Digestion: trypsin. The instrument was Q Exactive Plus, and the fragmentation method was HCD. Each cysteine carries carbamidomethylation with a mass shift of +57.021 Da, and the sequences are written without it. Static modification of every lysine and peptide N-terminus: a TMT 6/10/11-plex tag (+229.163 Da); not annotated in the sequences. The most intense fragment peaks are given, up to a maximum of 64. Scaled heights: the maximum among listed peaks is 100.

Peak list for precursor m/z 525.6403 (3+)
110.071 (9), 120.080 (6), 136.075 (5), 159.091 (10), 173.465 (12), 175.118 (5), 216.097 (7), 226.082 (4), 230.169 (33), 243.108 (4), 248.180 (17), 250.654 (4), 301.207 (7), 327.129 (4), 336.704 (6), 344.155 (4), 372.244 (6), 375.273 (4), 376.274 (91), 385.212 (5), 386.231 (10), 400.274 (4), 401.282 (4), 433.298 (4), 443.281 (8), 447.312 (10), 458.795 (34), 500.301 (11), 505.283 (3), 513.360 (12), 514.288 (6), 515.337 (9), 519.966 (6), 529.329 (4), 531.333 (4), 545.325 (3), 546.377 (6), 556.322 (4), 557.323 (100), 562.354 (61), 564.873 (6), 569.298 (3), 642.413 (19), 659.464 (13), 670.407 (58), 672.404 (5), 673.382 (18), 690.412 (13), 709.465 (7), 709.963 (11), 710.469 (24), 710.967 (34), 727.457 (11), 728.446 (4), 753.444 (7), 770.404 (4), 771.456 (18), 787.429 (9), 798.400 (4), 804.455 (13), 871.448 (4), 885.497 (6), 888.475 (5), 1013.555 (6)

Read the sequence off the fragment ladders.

Neutral mass 1573.899 Da (precursor m/z 525.6403, 3+).

y series, read from the C-terminus, beginning at water plus a proton (19.018):
y1 376.274: +357.256 = K(+229.16)
y2 562.354: +186.080 = W
y3 690.412: +128.058 = Q
y4 804.455: +114.043 = N
Delta mass, final y ion to intact peptide (MH+): 770.45 = a stretch of undetermined residues

b series, N-terminal end first, starting from the mass of a proton (1.007):
b1 301.207: +300.200 = A with the terminal +229.16
b2 372.244: +71.037 = A
b3 443.281: +71.037 = A
b4 500.301: +57.020 = G
b5 557.323: +57.022 = G
b6 670.407: +113.084 = L/I
b7 771.456: +101.049 = T
b8 885.497: +114.041 = N
b9 1013.555: +128.058 = Q
Interval from the last b ion to the full peptide (MH+ less H2O): 543.34 = a gap that could be K(+229.16) + W

Answer: the peptide is AAAGGITNQWK, with calculated mass 1573.898 Da. Note that the steps do not separate L from I.

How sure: confident
Labelled peaks: 557.32: b5 | 376.27: y1 | 562.35: y2 | 670.41: b6 | 230.17: whole tag | 642.41: a6 | 673.38: y3-NH3 | 771.46: b7 | 690.41: y3 | 804.46: y4 | 500.30: b4 | 159.09: Imm-W | 787.43: y4-NH3 | 443.28: b3 | 753.44: b7-H2O | 216.10: TN internal | 301.21: b1 | 372.24: b2 | 519.97: p-NH3^3 | 885.50: b8 | 1013.56: b9 | 888.48: y5-NH3 | 672.40: y3-H2O | 529.33: a5 | 344.16: TNQ internal | 243.11: NQ internal | 545.33: y2-NH3